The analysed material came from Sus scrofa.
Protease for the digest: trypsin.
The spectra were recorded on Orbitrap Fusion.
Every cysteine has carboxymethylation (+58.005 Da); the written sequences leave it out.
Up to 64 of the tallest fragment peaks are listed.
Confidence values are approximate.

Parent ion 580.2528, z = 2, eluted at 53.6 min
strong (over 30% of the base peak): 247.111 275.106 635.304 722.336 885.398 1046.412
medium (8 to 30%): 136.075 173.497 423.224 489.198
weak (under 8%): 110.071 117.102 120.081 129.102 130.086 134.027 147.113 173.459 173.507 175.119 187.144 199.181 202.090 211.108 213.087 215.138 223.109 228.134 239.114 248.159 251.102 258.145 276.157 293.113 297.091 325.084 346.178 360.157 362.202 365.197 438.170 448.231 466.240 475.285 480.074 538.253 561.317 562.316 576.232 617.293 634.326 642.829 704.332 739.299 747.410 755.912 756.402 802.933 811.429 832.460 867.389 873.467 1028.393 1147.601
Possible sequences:
  ICYSPDFEK | fair, 65%
  LCYSPDFEK | speculative, 35%
I/L variants: identical fragment masses.
Fragment ions, assuming the first: 120.08 imm(F), 129.10 y(1)-H2O, 130.09 y(1)-NH3, 136.08 imm(Y), 147.11 y(1), 213.09 int(PD), 223.11 int(YS-CO), 247.11 a(2), 251.10 int(YS), 258.15 y(2)-H2O, 275.11 b(2), 276.16 y(2), 297.09 int(CY-CO), 325.08 int(CY), 360.16 int(PDF), 423.22 y(3), 438.17 b(3), 489.20 int(PDFE), 538.25 y(4), 617.29 y(5)-H2O, 635.30 y(5), 704.33 y(6)-H2O, 722.34 y(6), 867.39 y(7)-H2O, 885.40 y(7), 1046.41 y(8)